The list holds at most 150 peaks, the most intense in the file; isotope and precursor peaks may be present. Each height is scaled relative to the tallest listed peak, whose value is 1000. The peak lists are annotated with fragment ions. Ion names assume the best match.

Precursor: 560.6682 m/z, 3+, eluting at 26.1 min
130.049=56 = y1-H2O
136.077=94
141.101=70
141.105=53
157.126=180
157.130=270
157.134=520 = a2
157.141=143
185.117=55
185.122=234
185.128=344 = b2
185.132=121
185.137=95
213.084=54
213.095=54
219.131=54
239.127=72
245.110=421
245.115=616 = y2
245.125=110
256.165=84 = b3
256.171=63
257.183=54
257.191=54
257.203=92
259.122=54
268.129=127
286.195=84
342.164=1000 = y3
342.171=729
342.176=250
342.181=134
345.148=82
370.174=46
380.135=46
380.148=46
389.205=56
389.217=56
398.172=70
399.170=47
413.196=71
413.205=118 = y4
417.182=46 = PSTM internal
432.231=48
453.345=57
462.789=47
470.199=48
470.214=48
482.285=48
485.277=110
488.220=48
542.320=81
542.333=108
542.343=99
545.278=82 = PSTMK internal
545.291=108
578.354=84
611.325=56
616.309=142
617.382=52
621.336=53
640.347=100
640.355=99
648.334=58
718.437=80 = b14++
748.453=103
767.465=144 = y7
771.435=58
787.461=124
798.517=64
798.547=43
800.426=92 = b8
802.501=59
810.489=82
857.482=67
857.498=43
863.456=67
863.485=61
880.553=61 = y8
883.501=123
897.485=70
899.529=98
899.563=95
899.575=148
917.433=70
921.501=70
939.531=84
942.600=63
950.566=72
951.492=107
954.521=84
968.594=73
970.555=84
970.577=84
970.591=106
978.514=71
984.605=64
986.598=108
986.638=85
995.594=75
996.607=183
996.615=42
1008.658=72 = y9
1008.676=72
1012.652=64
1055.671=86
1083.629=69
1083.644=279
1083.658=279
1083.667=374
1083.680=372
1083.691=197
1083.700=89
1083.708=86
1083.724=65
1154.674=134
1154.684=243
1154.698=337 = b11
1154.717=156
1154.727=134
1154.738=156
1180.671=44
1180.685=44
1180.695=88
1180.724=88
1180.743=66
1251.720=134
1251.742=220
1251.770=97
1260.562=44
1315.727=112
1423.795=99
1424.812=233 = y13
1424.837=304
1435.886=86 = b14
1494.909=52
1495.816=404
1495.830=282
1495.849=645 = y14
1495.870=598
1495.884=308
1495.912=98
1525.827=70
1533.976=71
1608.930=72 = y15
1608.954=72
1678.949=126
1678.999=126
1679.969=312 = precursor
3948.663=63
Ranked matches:
1. ALAPSTMKIKIIAPPE (prob. 99%)
Theoretical neutral mass: 1678.9692 Da | Precursor error: +8.1 ppm | Matched intensity: 25% | Precursor neutral mass: 1678.983 Da | Order not fixed by the main ion series: P4-M7, K10-I11, P15-E16

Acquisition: Taxonomy: Homo sapiens. Sample details: run type: fraction series; strain: IHW09100; material: HLA-homozygous B lymphoblastoid cells; medium: RPMI with 15% fetal bovine serum and sodium pyruvate; extract: HLA-DQ-bound peptides (SPVL3 antibody affinity eluate); fraction: RP-HPLC fraction 21. The peptides were not produced by a protease digestion step. Acquired on TripleTOF 5600.